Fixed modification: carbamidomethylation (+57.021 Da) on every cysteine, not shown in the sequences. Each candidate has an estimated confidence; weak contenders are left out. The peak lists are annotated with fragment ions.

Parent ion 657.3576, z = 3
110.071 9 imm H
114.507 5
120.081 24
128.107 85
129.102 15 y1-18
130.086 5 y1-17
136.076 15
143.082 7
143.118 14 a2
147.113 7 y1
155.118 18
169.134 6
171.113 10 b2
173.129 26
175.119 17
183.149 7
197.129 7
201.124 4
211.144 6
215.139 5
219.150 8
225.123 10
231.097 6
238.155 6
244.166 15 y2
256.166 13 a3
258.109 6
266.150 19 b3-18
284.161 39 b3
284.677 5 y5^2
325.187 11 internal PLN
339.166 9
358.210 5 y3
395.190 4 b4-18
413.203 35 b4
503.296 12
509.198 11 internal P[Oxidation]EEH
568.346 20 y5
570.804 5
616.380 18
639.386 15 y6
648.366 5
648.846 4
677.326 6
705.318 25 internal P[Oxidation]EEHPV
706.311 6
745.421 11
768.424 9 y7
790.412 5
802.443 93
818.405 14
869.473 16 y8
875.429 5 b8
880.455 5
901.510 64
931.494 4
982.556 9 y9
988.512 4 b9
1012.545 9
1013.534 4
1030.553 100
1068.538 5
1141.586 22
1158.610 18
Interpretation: VAP[Oxidation]EEHPVLLTEAPLNPK (favoured, 65%); alternatively VAPEEHP[Oxidation]VLLTEAPLNPK (outside chance, 15%); alternatively VAPEEH[Oxidation]PVLLTEAPLNPK (outside chance, 5%)

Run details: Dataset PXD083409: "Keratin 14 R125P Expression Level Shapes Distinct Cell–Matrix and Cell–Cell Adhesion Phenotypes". The origin of the sample is Homo sapiens. Sample conditions: material: integrin adhesion complexes from keratinocytes; time: 72 h culture; extract: DTBP-crosslinked integrin adhesion complex isolation, in-gel trypsin digestion. Protein cleavage by trypsin. Instrument used: Q Exactive HF.